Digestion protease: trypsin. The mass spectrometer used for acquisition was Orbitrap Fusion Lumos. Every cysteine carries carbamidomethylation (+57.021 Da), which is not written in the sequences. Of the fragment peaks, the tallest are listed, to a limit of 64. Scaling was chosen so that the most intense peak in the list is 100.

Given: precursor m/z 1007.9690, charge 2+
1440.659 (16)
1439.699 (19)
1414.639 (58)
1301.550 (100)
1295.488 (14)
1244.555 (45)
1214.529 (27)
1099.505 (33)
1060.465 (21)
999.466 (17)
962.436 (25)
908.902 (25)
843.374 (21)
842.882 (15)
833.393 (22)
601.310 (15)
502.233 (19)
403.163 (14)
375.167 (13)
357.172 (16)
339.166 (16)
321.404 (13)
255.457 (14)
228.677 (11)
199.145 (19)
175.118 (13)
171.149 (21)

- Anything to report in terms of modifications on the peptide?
  Negative.

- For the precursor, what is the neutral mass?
  Result 2013.923 Da; calc: (m/z − 1.00728) × 2.

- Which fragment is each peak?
  y1 = 175.118, y6 = 833.393, y7 = 962.436, y8 = 1099.505, y9 = 1214.529, y10 = 1301.550, y11 = 1414.639, y14(2+) = 843.374, y15(2+) = 908.902, b2 = 199.145, b5 = 502.233, b6 = 601.310, a2 = 171.149, precursor-17(2+) = 999.466, internal-VMDG = 403.163

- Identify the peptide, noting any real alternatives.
  VVMDGVISDHECQELQR (99%)

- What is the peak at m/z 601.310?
  It is b6 at m/z 601.310: the first 6 residues (VVMDGV), charge 1+.

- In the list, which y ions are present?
  y1, y6, y7, y8, y9, y10, y11, y14 and y15.

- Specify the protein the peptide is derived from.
  Prolyl 3-hydroxylase 1 (P3H1, Q32P28), residues 472 to 488.

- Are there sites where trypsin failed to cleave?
  No.